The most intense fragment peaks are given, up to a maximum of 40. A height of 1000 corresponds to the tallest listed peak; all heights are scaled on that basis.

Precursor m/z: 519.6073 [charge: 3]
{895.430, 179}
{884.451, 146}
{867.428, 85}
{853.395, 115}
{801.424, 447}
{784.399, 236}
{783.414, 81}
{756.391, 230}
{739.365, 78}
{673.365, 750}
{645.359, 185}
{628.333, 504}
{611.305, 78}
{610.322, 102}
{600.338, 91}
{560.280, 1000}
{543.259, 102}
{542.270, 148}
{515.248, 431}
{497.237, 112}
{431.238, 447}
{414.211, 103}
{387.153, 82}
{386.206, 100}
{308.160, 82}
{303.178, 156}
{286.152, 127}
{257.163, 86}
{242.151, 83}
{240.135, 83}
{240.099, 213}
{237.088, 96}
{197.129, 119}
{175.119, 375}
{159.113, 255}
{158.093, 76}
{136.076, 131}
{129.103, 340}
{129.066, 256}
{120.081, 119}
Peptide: KQEELQQLEQQR
Estimated confidence: almost certain
Mods: none; Theoretical neutral mass: 1555.7954 Da; Share of listed intensity explained: 77%; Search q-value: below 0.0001; Residues the ladder does not order: K1-Q2
Fragment ions: {"175.119": "y1", "303.178": "y2", "431.238": "y3", "560.280": "y4", "673.365": "y5", "801.424": "y6", "257.163": "b2", "386.206": "b3", "515.248": "b4", "628.333": "b5", "756.391": "b6", "884.451": "b7", "158.093": "y1-17", "286.152": "y2-17", "414.211": "y3-17", "542.270": "y4-18", "543.259": "y4-17", "783.414": "y6-18", "784.399": "y6-17", "240.135": "b2-17", "120.081": "b2-18(2+)", "497.237": "b4-18", "610.322": "b5-18", "611.305": "b5-17", "739.365": "b6-17", "867.428": "b7-17", "600.338": "a5", "242.151": "internal LQ", "387.153": "internal QEE"}

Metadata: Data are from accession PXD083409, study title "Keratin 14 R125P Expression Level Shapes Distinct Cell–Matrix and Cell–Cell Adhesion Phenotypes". In terms of species, the sample is from Homo sapiens. Sample conditions: material: integrin adhesion complexes from keratinocytes; time: 72 h culture; extract: DTBP-crosslinked integrin adhesion complex isolation, in-gel trypsin digestion. Protein digestion was performed with trypsin. The mass spectrometer was Q Exactive HF.